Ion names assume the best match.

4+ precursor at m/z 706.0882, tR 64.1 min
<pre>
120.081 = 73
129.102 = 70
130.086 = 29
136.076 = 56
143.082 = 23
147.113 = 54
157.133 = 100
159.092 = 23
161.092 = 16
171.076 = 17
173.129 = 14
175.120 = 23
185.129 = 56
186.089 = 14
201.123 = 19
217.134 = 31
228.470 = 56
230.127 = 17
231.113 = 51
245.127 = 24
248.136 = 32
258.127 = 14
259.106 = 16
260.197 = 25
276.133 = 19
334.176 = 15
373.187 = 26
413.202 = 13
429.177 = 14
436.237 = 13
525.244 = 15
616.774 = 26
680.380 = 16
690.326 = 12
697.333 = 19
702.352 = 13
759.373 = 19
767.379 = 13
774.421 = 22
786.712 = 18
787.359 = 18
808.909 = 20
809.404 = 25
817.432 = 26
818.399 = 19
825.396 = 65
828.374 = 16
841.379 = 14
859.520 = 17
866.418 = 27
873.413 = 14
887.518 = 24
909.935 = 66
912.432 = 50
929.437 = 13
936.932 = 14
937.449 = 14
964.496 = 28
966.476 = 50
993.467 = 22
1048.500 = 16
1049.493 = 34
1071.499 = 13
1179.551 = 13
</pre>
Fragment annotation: 120.081 (immonium F); 129.102 (y1-18); 130.086 (y1-17); 136.076 (immonium Y); 147.113 (y1); 248.136 (a2); 258.127 (b2-18); 259.106 (b2-17); 276.133 (b2); 373.187 (PFQ internal); 413.202 (y7^2); 436.237 (y4); 525.244 (y9^2); 690.326 (b6-18); 786.712 (y20^3); 818.399 (b7-18); 825.396 (y7); 828.374 (b14-18^2); 912.432 (y8); 936.932 (y16^2); 993.467 (y17^2); 1048.500 (y18-18^2); 1049.493 (y9); 1179.551 (y20^2)
Rank 1: QFSTPFQLQCHLENVHSPYESTTK
Reliability: 90%
Monoisotopic mass: 2820.3177 Da | Error: +2.1 ppm | Share of listed intensity explained: 41% | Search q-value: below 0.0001 | From protein: Pogo transposable element with ZNF domain (POGZ, Q7Z3K3) | Order not fixed by the main ion series: Q1-F2, S3-T4, P5-Q7, Q9-V15, P18-E20, S21-T23

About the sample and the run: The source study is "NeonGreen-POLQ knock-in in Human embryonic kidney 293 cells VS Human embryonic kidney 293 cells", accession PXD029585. This one is from Homo sapiens. Sample details: strain: HEK-293T; material: nuclear extract; extract: mNeonGreen-Trap immunoprecipitation. The digest was prepared with trypsin. MS instrument: Orbitrap Exploris 480 | fragmentation: HCD.